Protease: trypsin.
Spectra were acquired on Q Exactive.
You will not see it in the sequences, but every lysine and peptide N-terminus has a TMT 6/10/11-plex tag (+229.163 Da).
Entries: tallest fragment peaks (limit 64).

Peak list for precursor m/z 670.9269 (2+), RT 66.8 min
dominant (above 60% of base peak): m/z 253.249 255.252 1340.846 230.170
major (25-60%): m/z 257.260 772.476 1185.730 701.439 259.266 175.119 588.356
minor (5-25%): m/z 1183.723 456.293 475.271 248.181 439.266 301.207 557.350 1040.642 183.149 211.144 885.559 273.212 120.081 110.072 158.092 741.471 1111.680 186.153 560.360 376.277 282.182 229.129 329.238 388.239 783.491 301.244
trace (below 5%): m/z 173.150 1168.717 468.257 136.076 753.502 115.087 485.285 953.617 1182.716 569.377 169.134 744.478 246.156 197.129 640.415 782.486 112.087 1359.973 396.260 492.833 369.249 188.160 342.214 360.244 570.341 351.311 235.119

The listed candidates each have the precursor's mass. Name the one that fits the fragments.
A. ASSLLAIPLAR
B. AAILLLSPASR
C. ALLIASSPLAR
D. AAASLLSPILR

Selected: A, ASSLLAIPLAR.

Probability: 99%
Fragment ions:
112.09	Imm-R-NH3
158.09	y1-NH3
175.12	y1
229.13	y2-NH3
230.17	cleaved tag
246.16	y2
273.21	a1
282.18	internal-AIP
301.21	b1
342.21	y3-NH3
360.24	a2
388.24	b2
439.27	y4-NH3
456.29	y4
475.27	b3
560.36	a4
569.38	y5
570.34	b4-H2O
588.36	b4
640.42	y6
701.44	b5
744.48	a6
753.50	y7
772.48	b6
885.56	b7
953.62	y9
1040.64	y10
1340.85	p